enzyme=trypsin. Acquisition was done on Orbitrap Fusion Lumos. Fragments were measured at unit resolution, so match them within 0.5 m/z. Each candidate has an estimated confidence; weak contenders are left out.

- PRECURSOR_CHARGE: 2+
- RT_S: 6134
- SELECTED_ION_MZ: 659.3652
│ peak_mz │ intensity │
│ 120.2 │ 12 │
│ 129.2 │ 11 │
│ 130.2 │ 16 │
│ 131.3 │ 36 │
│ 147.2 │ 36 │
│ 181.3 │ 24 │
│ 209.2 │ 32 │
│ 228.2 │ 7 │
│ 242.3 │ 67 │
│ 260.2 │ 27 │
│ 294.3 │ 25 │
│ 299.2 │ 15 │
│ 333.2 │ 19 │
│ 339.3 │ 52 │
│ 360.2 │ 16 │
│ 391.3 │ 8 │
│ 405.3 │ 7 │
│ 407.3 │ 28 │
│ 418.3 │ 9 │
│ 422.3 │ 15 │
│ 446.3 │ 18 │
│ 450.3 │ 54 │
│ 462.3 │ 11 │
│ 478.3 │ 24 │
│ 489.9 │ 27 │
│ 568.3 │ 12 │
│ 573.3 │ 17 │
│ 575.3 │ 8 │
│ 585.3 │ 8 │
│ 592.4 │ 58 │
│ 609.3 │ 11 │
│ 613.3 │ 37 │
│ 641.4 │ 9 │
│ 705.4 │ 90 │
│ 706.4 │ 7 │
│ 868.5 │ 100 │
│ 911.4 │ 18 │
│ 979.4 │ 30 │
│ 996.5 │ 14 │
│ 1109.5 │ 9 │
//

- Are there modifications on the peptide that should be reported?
  Yes, modified as follows: cyclisation to pyroglutamate on the N-terminus.

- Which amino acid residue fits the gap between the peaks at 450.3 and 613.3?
  Delta = 163.0; match: tyrosine (Y) (residue mass 163.1).

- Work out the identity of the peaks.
  147.2 -> y1, 260.2 -> y2, 407.3 -> y3, 478.3 -> y4, 592.4 -> y5, 705.4 -> y6, 868.5 -> y7, 996.5 -> y8, 1109.5 -> y9, 209.2 -> b2, 450.3 -> b4, 613.3 -> b5, 911.4 -> b8, 129.2 -> y1-H2O, 130.2 -> y1-NH3, 242.3 -> y2-H2O, 575.3 -> y5-NH3, 181.3 -> a2, 294.3 -> a3, 422.3 -> a4, 585.3 -> a5, 120.2 -> imm(F), 706.4 -> y6 13C

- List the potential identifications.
  - [-17.0265]-QPLQYLNAFIK - 0.99

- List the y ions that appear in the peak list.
  y1, y2, y3, y4, y5, y6, y7, y8 and y9.

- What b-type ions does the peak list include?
  b2, b4, b5 and b8.